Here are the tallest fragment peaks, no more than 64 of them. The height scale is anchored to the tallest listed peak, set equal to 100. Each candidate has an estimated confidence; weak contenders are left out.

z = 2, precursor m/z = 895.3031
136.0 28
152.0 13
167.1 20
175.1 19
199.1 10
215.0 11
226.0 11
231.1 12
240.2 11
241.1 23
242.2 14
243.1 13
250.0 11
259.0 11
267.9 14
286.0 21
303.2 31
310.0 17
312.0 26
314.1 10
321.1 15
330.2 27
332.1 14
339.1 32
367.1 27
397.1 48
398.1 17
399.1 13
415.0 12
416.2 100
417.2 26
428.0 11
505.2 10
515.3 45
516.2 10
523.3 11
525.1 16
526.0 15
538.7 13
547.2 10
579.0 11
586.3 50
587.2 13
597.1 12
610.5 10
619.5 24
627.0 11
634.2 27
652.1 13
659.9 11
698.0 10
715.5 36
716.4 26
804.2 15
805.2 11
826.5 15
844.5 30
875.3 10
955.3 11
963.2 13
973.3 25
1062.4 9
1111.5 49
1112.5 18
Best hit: EES[+79.9663]GS[+79.9663]S[+79.9663]EEEAVLQR
Est. probability: 99%
Intensity explained: 34%
From protein: HIRA-interacting protein 3 (Hirip3, Q8BLH7)
Order taken from the database: S3-S6
Peaks accounted for: {"y1": 175.1, "a2": 231.1, "b2-H2O": 241.1, "b2": 259.0, "y2": 303.2, "y3": 416.2, "y3 isotope": 417.2, "y4": 515.3, "y4 isotope": 516.2, "y5": 586.3, "y5 isotope": 587.2, "y6": 715.5, "y7": 844.5, "y8": 973.3}

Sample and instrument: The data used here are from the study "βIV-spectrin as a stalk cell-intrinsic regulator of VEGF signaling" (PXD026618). The biological source of the sample is Mus musculus. Recorded for this sample: material: endothelial cells; extract: phosphopeptide enrichment, TiO2. Spectra from Orbitrap Fusion Lumos. MS2 resolution: low (0.5 m/z tolerance).